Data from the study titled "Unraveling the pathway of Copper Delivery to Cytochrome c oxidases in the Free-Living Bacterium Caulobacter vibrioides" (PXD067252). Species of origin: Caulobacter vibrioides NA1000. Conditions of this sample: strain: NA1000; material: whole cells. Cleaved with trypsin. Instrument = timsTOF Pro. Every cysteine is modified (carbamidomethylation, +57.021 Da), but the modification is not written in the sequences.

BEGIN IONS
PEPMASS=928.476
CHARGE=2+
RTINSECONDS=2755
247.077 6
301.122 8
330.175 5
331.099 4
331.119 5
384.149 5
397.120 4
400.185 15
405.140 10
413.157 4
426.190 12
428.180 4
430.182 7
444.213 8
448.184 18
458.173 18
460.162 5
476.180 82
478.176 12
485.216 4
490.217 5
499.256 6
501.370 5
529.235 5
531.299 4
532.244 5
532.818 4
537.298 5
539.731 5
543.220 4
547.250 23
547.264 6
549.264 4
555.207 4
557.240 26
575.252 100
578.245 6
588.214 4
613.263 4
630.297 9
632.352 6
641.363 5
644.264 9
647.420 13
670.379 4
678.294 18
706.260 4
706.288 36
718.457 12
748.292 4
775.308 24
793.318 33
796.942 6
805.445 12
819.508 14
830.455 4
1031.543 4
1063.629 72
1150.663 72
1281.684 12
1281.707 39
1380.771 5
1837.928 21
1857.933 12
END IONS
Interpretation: DMTGAVMSPFTAFLVLR, high
PTMs: none | Formula: C84H134N20O23S2 | Theoretical neutral mass: 1854.9372 Da | Intensity explained: 71% | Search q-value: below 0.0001 | Protein's organism: Caulobacter vibrioides | Measured neutral mass: 1854.937 Da | Order not shown by the fragments: D1-M2, T3-G4, P9-F10, F13-R17
Assignments: y5 = 647.420; y6 = 718.457; y7 = 819.508; y9 = 1063.629; y10 = 1150.663; y11 = 1281.707; y11^2+ = 641.363; y12 = 1380.771; y15^2+ = 805.445; b2 = 247.077; b4 = 405.140; b5 = 476.180; b6 = 575.252; b7 = 706.288; b8 = 793.318; y11-H2O^2+ = 632.352; y15-NH3^2+ = 796.942; b5-H2O = 458.173; b6-H2O = 557.240; b8-H2O = 775.308; a5 = 448.184; a6 = 547.250; a7 = 678.294